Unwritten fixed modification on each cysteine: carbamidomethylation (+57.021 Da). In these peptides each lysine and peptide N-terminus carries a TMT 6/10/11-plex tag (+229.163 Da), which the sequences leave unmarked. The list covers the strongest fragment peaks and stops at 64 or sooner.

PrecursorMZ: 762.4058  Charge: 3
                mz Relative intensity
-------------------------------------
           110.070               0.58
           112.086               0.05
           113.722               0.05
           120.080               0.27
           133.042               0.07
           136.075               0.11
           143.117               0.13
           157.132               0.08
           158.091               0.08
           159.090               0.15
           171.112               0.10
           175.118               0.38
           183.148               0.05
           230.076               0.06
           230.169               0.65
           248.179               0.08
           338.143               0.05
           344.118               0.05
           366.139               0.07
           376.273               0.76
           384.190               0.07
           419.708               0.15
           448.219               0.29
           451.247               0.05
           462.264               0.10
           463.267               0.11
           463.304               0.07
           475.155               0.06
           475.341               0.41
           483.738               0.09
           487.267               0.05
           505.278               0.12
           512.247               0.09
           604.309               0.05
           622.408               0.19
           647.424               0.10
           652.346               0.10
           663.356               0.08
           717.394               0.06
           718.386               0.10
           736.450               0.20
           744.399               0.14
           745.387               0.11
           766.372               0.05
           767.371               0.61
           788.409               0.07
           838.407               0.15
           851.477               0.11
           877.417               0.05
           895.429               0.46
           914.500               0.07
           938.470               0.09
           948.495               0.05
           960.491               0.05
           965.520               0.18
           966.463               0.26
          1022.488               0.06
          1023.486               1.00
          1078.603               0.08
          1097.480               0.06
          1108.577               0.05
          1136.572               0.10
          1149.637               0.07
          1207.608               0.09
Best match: SSTFDAGAGIALNDNFVK (high, 99%)
Elemental formula: C96[13C]8H163N23[15N]2O32
Calculated monoisotopic mass: 2284.2105 Da
Precursor error: -6.5 ppm
Share of listed intensity explained: 63%
Bonds covered: 15 of 17
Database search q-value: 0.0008
Peptide ends: one end was not made by the enzyme
Stretches of unproven order: S1-T3
Peak identities:
  120.080 immonium F
  143.117 int GI-28
  171.112 int GI
  230.076 int ND
  230.169 intact tag
  344.118 int NDN
  376.273 y_1
  475.341 y_2
  487.267 b_3-18
  505.278 b_3
  622.408 y_3
  652.346 b_4
  736.450 y_4
  767.371 b_5
  838.407 b_6
  851.477 y_5
  877.417 b_7-18
  895.429 b_7
  938.470 a_8
  948.495 y_6-17
  965.520 y_6
  966.463 b_8
  1023.486 b_9
  1078.603 y_7
  1108.577 a_10
  1136.572 b_10
  1149.637 y_8
  1207.608 b_11

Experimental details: The proteins had been digested by trypsin. Method used for fragmentation: HCD.